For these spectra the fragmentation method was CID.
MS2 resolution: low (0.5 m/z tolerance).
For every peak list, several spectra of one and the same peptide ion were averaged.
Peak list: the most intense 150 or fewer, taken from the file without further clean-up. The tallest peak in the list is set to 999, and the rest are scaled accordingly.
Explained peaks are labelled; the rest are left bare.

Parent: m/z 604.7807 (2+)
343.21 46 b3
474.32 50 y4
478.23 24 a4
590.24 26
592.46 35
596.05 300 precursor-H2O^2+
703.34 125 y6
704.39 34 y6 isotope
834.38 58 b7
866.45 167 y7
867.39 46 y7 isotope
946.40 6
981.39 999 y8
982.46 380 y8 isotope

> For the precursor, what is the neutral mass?
The m/z less the proton mass (1.00728), all multiplied by 2, is 1207.547 Da.

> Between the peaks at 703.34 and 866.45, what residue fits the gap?
Gap: 163.11 | Match: tyrosine (Y) | Residue mass: 163.06

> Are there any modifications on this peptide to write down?
No, there is none to report.

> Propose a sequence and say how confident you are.
NIDYNDVNNK (firm)

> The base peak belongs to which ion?
m/z 981.39 is due to y8, that is, the last 8 residues (DYNDVNNK), charge 1+.

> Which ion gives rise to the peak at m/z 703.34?
m/z 703.34 is y6: the last 6 residues (NDVNNK), charge 1+.

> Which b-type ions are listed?
b3 and b7.